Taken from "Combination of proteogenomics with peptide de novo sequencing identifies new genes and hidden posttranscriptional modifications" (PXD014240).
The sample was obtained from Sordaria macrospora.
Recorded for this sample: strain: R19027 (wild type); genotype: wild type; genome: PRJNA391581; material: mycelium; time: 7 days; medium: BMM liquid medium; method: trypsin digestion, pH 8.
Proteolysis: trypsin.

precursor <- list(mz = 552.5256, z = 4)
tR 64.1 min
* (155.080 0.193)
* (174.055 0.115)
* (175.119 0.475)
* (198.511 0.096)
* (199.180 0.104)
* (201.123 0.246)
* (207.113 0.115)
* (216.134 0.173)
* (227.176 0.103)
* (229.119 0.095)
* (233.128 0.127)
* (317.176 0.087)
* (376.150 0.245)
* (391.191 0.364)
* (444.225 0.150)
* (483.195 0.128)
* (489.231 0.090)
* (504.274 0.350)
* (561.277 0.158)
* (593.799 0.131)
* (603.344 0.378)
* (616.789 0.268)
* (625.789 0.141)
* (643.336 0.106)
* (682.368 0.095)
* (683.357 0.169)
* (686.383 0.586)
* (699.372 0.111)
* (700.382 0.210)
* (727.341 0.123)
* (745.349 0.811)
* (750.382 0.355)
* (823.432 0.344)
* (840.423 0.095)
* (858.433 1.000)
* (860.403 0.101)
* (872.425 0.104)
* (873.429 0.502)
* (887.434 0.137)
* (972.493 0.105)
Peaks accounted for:
| m/z | ion |
|---|---|
| 155.080 | b2 |
| 175.119 | y1 |
| 201.123 | int. IS |
| 216.134 | int. SK |
| 229.119 | int. DL |
| 376.150 | int. PYD |
| 391.191 | y3 |
| 444.225 | y7++ |
| 489.231 | int. PYDL |
| 504.274 | y4 |
| 561.277 | y9++ |
| 603.344 | y5 |
| 616.789 | y10-H2O++ |
| 625.789 | y10++ |
| 686.383 | y6-CH4SO |
| 727.341 | b7-H2O |
| 745.349 | b7 |
| 750.382 | y6 |
| 840.423 | b8-H2O |
| 858.433 | b8 |
| 887.434 | y7 |
Top hit: GPSKPYDLVESFHM[Oxidation]VISER
Conf.: confident, 99%
Other candidates: nothing close
Monoisotopic mass: 2206.0729 Da
Precursor error: +0.2 ppm
Explained intensity: 69%
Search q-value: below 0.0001
Organism: Sordaria macrospora
Order not fixed by the main ion series: G1-P2, S3-D7, S11-F12, S17-E18